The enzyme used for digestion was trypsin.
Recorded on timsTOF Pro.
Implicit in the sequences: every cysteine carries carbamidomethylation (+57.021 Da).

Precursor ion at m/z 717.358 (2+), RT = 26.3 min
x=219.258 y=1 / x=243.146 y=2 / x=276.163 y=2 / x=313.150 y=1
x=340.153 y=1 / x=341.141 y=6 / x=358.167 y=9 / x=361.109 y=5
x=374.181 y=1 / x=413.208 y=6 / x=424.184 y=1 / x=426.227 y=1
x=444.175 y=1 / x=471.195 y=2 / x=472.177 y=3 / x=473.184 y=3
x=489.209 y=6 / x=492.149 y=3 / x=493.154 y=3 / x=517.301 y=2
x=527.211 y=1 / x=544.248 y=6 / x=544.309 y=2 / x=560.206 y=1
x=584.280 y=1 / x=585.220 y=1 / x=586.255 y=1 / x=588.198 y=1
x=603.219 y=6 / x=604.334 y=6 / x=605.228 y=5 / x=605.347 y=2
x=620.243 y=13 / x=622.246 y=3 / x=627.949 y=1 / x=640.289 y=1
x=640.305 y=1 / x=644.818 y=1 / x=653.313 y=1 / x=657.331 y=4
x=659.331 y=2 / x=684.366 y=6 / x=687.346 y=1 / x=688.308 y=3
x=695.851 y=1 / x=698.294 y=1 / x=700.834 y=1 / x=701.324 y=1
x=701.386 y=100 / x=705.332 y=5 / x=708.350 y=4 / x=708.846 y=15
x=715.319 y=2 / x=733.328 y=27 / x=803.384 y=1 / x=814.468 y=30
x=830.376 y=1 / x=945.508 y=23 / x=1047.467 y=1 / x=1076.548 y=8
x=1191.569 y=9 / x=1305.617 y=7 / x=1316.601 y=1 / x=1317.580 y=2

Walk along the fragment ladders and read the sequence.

Charge 2+ and m/z 717.358 put the neutral mass of the precursor at 1432.701 Da.

With water plus a proton (19.018) as the starting point, the y ladder from the C-terminus reads:
y2 276.163: +257.145 = perhaps E + K, or R + T (order unknown)
y? 517.301: +241.138 = perhaps L/I + Q (order unknown)
y? 604.334: +87.033 = S
y? 701.386: +97.052 = P
y? 814.468: +113.082 = L/I
y? 945.508: +131.040 = M
y? 1076.548: +131.040 = M
y? 1191.569: +115.021 = D
y? 1305.617: +114.048 = N
Whole peptide (MH+) minus the last y ion: 128.09 = K

b ions: N-terminus first, starting mass one proton (1.007):
b2 243.146: +242.139 = perhaps E + L/I, or K + N (order unknown)
b3 358.167: +115.021 = D
b4 489.209: +131.042 = M
b5 620.243: +131.034 = M
b6 733.328: +113.085 = L/I
b7 830.376: +97.048 = P

These steps get as far as KNDMMLPS[gap 241.138][gap 257.145], leaving the gaps open. Any L could be I.

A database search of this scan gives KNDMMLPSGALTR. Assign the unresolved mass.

- GAL: calculated 241.143, observed 241.138
- TR: calculated 257.149, observed 257.145
Whole peptide: calculated 1432.717 Da, measured 1432.701.

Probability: 0.99
Matched peaks: {"b2": 243.146, "y2": 276.163, "int PSGA": 313.150, "b3-H2O": 340.153, "b3-NH3": 341.141, "b3": 358.167, "int PSGAL": 426.227, "b4-H2O": 471.195, "b4-NH3": 472.177, "b4": 489.209, "int NDMM": 492.149, "y5": 517.301, "b5-NH3": 603.219, "y6": 604.334, "b5": 620.243, "y12 2+": 653.313, "y7-NH3": 684.366, "y7": 701.386, "a6": 705.332, "precursor-H2O 2+": 708.350, "precursor-NH3 2+": 708.846, "b6-H2O": 715.319, "b6": 733.328, "y8": 814.468, "b7": 830.376, "y9": 945.508, "y10": 1076.548, "y11": 1191.569, "y12": 1305.617}